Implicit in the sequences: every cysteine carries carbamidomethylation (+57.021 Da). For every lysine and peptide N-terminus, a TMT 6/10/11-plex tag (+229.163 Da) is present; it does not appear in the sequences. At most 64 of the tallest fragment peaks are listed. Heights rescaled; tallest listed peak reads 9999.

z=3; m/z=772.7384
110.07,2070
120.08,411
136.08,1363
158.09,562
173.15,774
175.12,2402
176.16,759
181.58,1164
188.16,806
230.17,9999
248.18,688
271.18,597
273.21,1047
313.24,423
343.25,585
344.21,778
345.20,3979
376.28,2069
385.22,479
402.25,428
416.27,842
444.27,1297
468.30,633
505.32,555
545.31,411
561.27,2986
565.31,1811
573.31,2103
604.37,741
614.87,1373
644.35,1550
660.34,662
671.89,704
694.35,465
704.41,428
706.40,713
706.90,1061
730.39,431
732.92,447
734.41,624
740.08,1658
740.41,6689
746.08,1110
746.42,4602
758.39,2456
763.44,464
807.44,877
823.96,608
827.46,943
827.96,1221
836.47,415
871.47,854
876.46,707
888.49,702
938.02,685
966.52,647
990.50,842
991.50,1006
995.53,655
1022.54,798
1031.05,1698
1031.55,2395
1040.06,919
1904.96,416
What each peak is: {"y1": 175.12, "y3": 402.25, "y4": 565.31, "y5": 694.35, "y6": 807.44, "b1": 345.20, "b2": 444.27, "b3": 573.31, "b4": 644.35, "b5": 758.39, "b6": 871.47, "b7++": 614.87, "b8++": 671.89, "b11++": 876.46, "y1-NH3": 158.09, "y2-NH3": 271.18, "y3-NH3": 385.22, "y8-H3PO4": 990.50, "b9-H3PO4++": 706.40, "b11-H3PO4++": 827.46, "a2": 416.27, "a3": 545.31, "a5": 730.39, "prec-H3PO4+++": 740.08, "imm Y": 136.08, "tag ion": 230.17, "b9-H3PO4++ M+1": 706.90, "b11-H3PO4++ M+1": 827.96, "y8-H3PO4 M+1": 991.50}
Best hit: DVEANIKNS(+79.97)LEYNLR, almost certain, 99%
Theoretical neutral mass: 2315.1928 Da
Bonds covered: 13 of 14
From protein: Importin-7, putative (PF3D7_0706000, C0H4L1)
Location: 631-645
Neutral mass: 2315.193 Da
Order not fixed by the main ion series: N13-L14

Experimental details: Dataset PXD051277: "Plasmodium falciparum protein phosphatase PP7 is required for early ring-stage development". The sample was taken from Plasmodium falciparum 3D7. Experimental condition: strain: 3D7 DiCre PP7-HA:loxP; material: schizonts (saponin-lysed parasite pellet); medium: RPMI 1640 with Albumax II in human erythrocytes; extract: SMOAC phosphopeptide enrichment, basic reversed-phase fractionation; tmt channels: vehicle (DMSO) vs rapamycin-induced PP7 disruption, 5 each; fraction: fraction 4. enzyme=trypsin. Spectra from Orbitrap Eclipse, fragmentation method HCD.